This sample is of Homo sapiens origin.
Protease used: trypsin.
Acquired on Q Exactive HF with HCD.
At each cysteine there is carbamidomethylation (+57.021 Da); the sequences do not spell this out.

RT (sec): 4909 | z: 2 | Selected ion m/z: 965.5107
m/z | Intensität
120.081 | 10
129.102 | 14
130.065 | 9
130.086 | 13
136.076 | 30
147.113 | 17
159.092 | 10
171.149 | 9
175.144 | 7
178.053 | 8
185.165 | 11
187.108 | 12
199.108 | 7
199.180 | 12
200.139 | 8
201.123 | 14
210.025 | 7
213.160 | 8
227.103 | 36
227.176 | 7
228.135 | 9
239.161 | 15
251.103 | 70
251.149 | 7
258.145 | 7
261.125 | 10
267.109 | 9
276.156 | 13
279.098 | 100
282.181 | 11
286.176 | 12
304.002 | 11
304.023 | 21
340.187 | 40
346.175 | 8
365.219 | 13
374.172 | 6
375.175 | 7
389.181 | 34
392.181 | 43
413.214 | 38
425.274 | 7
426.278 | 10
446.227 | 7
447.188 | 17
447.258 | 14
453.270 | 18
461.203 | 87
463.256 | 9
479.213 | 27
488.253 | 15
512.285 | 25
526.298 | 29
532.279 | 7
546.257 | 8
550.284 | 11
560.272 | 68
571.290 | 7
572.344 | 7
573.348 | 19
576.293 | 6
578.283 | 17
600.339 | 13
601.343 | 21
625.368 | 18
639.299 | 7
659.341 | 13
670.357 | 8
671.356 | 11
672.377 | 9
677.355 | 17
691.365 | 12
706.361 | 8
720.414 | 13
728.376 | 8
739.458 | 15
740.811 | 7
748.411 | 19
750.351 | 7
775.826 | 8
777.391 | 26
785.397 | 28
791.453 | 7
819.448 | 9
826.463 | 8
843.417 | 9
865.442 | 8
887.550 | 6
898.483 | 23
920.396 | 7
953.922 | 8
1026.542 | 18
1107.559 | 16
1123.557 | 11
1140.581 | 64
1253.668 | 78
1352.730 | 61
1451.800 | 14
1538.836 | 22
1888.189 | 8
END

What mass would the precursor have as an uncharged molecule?
1929.007 Da, obtained as 2 × (m/z − 1.00728).

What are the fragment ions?
147.113 = y1 +K; 276.156 = y2 +E; 413.214 = y3 +H; 526.298 = y4 +L; 625.368 = y5 +V; 785.397 = y6 +C; 898.483 = y7 +L; 1026.542 = y8 +Q; 1140.581 = y9 +N; 1253.668 = y10 +L; 1352.730 = y11 +V; 1451.800 = y12 +V; 1538.836 = y13 +S; 826.463 = y14 2+ +L; 279.098 = b2 +DY; 392.181 = b3 +L; 479.213 = b4 +S; 578.283 = b5 +V; 677.355 = b6 +V; 129.102 = y1-H2O; 130.086 = y1-NH3; 258.145 = y2-H2O; 1123.557 = y9-NH3; 374.172 = b3-H2O; 461.203 = b4-H2O; 560.272 = b5-H2O; 659.341 = b6-H2O; 251.103 = a2; 550.284 = a5; 185.165 = int(VL-CO); 187.108 = int(SV); 200.139 = int(LN-CO); 201.123 = int(LS); 213.160 = int(VL); 228.135 = int(LN); 251.149 = int(LH); 267.109 = int(HE); 286.176 = int(SVV); 463.256 = int(YLSV); 136.076 = Imm-Y

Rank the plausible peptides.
{"DYLSVVLNQLCVLHEK": 0.99}

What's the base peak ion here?
m/z 279.098 is b2: the first 2 residues (DY), charge 1+.

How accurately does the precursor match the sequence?
The calculated m/z comes out at 965.5088, for an error of +2.0 ppm.

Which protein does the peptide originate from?
Albumin (ALB, P02768), residues 475 to 490.

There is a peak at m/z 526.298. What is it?
The peak at m/z 526.298 comes from y4, that is, the last 4 residues (LHEK), charge 1+.